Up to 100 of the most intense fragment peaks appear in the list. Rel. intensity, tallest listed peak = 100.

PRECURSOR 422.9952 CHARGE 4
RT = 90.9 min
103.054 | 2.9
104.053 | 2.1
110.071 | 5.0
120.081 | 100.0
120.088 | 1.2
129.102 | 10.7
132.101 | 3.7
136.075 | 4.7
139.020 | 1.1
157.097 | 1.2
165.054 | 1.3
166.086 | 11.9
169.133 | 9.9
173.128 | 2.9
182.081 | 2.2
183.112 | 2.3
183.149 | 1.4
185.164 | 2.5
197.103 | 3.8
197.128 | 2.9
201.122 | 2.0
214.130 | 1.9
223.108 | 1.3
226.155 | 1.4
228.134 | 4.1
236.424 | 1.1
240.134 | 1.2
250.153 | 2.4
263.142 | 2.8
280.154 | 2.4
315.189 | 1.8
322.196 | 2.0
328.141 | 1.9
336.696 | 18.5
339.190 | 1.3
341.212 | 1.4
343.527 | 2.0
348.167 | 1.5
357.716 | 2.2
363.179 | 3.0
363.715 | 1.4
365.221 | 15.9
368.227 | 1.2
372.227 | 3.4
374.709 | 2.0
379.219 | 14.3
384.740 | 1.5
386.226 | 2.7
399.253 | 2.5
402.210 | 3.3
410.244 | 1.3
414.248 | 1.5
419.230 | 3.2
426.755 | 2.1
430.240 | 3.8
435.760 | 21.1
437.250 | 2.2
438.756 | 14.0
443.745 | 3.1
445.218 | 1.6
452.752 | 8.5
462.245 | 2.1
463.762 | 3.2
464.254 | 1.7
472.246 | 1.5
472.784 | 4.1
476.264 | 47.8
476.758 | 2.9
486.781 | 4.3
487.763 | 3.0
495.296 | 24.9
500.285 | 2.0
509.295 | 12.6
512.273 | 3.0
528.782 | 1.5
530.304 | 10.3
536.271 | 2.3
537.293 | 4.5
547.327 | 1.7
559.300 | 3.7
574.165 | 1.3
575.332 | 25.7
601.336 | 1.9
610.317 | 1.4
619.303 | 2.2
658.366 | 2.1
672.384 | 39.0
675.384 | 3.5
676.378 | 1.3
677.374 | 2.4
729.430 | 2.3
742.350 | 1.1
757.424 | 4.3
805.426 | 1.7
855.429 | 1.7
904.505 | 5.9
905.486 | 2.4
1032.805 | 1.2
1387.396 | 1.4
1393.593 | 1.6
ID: SRSAKAGVIFPVGRML
Confidence: 0.99
Chemical formula: C75H129N23O19S; Intensity explained: 60%; Source protein: Core histone macro-H2A.1 (MACROH2A1, O75367); Protein's organism: Homo sapiens; Precursor neutral mass: 1687.952 Da
Explained peaks: 120.081 is immonium F | 476.264 is y4 | 672.384 is y6 | 575.332 is y5 | 435.760 is b9++ | 336.696 is y6++ | 379.219 is b8++ | 509.295 is b10++ | 129.102 is int(GV-CO) | 530.304 is b5 | 169.133 is int(PV-CO) | 757.424 is b8 | 228.134 is int(AGV) | 132.101 is y1 | 402.210 is b4 | 197.128 is int(PV) | 263.142 is y2 | 729.430 is a8 | 426.755 is b9-H2O++ | 104.053 is immonium M | 658.366 is b7 | 500.285 is b10-H2O++ | 601.336 is b6 | 214.130 is int(GR) | 157.097 is int(GV)

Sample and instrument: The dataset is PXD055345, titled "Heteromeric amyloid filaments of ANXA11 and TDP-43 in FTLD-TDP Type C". Biological source: Homo sapiens. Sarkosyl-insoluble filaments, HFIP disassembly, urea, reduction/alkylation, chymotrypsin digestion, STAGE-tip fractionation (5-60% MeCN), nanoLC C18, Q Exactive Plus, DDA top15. Conditions of this sample: material: prefrontal cortex, sarkosyl-insoluble filament extract; clinical group: FTLD-TDP type C; extract: sarkosyl-insoluble, chymotrypsin digest; fraction: 5. The proteins were cleaved with chymotrypsin. The peptide ions were fragmented by HCD; the mass spectrometer was Q Exactive Plus.